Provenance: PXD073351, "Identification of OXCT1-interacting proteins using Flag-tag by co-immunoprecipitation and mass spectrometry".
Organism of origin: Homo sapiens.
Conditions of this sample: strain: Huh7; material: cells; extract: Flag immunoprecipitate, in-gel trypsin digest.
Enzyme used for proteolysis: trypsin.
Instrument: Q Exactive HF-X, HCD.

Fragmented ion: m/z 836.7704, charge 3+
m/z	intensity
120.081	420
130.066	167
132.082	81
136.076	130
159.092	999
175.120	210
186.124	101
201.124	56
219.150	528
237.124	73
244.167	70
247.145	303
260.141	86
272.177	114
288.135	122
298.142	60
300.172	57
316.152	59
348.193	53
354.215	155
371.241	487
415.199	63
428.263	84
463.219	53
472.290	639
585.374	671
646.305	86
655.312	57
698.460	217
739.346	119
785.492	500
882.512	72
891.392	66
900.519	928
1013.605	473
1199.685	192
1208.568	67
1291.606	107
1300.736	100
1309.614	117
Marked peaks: 175.120 [y1]; 371.241 [y3]; 186.124 [y3++]; 472.290 [y4]; 585.374 [y5]; 698.460 [y6]; 785.492 [y7]; 900.519 [y8]; 1013.605 [y9]; 1199.685 [y10]; 1300.736 [y11]; 247.145 [b2]; 348.193 [b3]; 463.219 [b4]; 1208.568 [b10]; 1309.614 [b11]; 655.312 [b11++]; 354.215 [y3-NH3]; 882.512 [y8-H2O]; 1291.606 [b11-H2O]; 646.305 [b11-H2O++]; 739.346 [b12-H2O++]; 219.150 [a2]; 201.124 [int SL]; 260.141 [int TW-CO]; 272.177 [int WL-CO]; 288.135 [int TW]; 298.142 [int LDS-H2O]; 300.172 [int WL]; 316.152 [int LDS]; 415.199 [int WLD]; 120.081 [immonium F]; 159.092 [immonium W]
Leading candidate: VFTDLK[Carbamidomethyl]NM[Oxidation]DATWLDSLLTPVR
Confidence: 65%
Also possible: VFTDLKNM[Oxidation]D[Carbamidomethyl]ATWLDSLLTPVR, 5%
The fragments leave the site open.
Neutral mass: 2507.289 Da